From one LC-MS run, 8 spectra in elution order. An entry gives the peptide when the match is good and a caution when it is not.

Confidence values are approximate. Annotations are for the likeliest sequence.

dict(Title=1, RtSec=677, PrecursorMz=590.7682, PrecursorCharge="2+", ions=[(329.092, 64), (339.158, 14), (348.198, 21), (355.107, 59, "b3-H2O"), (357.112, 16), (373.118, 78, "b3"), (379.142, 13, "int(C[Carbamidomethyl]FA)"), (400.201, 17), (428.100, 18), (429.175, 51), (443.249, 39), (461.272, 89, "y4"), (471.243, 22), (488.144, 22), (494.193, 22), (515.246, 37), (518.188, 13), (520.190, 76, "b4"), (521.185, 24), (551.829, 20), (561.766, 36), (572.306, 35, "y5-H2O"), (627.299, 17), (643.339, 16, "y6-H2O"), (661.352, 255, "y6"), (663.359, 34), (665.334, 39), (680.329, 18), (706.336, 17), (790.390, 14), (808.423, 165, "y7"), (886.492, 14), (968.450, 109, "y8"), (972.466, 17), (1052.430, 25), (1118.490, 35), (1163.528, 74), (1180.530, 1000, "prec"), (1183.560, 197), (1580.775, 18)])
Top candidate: ET[Dehydrated]C[Carbamidomethyl]FAEEGKK (confidence 25%); or E[Dehydrated]TC[Carbamidomethyl]FAEEGKK (confidence 15%); or another sequence or form (confidence 60%)

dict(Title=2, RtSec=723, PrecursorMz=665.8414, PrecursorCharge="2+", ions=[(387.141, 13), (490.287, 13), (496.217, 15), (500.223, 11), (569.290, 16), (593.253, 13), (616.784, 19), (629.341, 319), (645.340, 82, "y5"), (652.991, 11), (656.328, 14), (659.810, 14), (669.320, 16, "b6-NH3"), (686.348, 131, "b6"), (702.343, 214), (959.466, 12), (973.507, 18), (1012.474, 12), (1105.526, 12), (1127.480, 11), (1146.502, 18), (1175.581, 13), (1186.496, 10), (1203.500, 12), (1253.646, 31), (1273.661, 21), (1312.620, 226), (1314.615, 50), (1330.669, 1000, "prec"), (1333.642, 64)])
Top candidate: RVDTVDPP[Oxidation]YPR (confidence 10%); or RVDTVDP[Oxidation]PYPR (confidence 10%); or RVDTVDPPYP[Oxidation]R (confidence 10%); or another sequence or form (confidence 70%)

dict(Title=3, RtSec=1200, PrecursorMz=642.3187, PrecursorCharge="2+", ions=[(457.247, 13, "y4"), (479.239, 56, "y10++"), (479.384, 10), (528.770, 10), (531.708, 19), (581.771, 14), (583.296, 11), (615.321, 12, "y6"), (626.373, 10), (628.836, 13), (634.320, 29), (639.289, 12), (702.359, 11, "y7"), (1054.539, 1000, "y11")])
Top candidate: TQPPSASGTPGQR (confidence 90%)
Calculated mass: 1282.6266 Da | Explained intensity: 90% | Cleavages seen: 5 of 12

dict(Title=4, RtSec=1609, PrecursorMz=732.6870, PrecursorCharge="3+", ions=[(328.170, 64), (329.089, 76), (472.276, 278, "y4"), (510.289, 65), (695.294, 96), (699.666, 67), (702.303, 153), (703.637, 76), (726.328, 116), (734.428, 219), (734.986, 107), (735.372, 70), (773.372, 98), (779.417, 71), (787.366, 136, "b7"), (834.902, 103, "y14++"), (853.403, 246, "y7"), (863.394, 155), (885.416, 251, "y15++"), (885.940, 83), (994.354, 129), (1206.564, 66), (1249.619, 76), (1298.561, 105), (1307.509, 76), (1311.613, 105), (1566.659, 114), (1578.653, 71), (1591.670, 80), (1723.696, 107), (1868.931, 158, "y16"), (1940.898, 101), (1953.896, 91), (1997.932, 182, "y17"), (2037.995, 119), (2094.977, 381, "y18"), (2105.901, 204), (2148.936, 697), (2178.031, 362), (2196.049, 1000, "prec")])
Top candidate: TPEVTC[Carbamidomethyl]VVVD[Carbamidomethyl]VSHEDPEVK (confidence 20%); or TPEVTC[Carbamidomethyl]VVVDVSHED[Carbamidomethyl]PEVK (confidence 5%); or TPEVTC[Carbamidomethyl]VVVDVSHE[Carbamidomethyl]DPEVK (confidence 5%); or another sequence or form (confidence 70%)

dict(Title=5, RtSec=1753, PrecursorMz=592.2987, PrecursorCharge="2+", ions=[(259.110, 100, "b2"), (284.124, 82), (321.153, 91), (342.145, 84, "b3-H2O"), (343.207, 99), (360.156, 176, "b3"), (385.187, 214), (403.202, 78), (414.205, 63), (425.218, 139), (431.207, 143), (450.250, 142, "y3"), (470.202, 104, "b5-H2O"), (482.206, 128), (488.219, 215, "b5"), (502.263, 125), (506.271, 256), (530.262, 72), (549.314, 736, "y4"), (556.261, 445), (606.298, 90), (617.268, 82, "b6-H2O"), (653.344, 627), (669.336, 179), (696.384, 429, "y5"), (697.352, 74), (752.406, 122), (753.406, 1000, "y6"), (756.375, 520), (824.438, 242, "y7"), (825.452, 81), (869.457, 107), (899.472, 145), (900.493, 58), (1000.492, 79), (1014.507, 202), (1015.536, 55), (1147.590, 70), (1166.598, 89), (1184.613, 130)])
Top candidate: [Glu->pyro-Glu]-EFTAGFVQFR (confidence 65%); or another sequence or form (confidence 35%)

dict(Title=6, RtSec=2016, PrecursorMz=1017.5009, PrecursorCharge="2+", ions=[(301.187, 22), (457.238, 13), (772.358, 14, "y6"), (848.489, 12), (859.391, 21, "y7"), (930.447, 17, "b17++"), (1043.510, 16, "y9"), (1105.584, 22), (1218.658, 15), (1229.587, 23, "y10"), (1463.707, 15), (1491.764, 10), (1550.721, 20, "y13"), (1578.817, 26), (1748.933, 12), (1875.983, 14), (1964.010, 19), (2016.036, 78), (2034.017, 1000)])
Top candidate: ALDALSAYWIASHTTEER (confidence 90%)
Calculated mass: 2032.9854 Da | Explained intensity: 8% | Cleavages seen: 6 of 17

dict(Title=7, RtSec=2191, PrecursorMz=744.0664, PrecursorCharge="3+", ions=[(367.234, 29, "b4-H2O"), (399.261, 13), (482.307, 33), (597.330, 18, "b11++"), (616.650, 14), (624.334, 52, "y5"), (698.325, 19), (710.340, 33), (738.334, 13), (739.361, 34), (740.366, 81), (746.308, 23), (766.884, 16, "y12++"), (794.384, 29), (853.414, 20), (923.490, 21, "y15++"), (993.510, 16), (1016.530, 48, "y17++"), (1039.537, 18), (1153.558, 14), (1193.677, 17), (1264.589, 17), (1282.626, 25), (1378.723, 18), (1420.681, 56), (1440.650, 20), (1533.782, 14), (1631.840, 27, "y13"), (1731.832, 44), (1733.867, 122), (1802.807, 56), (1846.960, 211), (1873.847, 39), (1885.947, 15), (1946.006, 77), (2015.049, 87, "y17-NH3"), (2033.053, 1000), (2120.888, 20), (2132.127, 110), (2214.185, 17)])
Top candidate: VVSVLTVVH[Oxidation]QDWLNGKEYK (confidence 35%); or another sequence or form (confidence 65%)

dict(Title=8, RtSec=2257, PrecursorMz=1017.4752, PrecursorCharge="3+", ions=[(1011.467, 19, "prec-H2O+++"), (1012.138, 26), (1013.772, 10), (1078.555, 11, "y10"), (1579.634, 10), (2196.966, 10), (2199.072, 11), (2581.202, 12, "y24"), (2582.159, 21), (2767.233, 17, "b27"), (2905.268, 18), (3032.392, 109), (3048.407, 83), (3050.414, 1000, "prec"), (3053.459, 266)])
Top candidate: VADALTNAVAHVDDM[Oxidation]PNALSALSDLHAHK + a calcium ion in place of two protons (+37.947 Da) (site open) (confidence 25%); or VADALTNAVAHVDDMP[Oxidation]NALSALSDLHAHK + a calcium ion in place of two protons (+37.947 Da) (site open) (confidence 5%); or another sequence or form (confidence 70%)

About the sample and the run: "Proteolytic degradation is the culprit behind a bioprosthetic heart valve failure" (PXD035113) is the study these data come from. Organism of origin: Homo sapiens. Digested with trypsin. Analysis was carried out on maXis.